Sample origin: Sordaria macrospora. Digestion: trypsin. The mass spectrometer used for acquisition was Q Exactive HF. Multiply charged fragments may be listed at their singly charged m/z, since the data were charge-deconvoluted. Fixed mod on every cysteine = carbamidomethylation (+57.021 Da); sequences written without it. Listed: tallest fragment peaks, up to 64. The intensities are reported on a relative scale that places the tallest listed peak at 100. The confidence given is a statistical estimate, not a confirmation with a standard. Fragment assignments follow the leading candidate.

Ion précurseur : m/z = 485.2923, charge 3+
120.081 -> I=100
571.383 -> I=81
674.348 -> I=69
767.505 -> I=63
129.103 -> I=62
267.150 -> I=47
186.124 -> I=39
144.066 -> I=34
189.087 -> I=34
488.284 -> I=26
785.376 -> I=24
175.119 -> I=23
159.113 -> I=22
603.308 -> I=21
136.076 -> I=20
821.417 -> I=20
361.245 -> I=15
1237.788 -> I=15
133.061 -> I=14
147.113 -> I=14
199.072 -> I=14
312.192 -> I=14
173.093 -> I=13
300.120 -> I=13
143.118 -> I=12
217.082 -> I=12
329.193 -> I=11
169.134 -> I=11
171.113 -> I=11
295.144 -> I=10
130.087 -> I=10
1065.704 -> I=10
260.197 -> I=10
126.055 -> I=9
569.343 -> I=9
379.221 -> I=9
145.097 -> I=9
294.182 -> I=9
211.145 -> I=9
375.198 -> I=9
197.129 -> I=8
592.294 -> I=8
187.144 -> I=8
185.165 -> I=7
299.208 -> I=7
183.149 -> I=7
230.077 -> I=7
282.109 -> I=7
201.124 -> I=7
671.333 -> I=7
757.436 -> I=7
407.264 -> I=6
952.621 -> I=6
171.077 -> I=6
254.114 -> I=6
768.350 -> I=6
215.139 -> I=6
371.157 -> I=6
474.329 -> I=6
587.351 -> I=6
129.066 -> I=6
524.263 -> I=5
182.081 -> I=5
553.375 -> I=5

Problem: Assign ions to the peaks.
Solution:
y1	147.113
y2	260.197
y3	361.245
y4	474.329
y5	571.383
y7	767.505
y9	952.621
y10	1065.704
y12	1237.788
b2	217.082
y1-H2O	129.103
y1-NH3	130.087
y5-H2O	553.375
b2-H2O	199.072
b3-H2O	300.120
b4-H2O	371.157
a2	189.087
int(PVP)	294.182
int(LGK)	299.208
int(PLT)	312.192
int(PVPL)	407.264

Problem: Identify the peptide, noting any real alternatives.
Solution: DTTALGKPVPLTLK, almost certain

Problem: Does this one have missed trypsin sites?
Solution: Missed sites: 0.

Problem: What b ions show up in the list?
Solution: b2.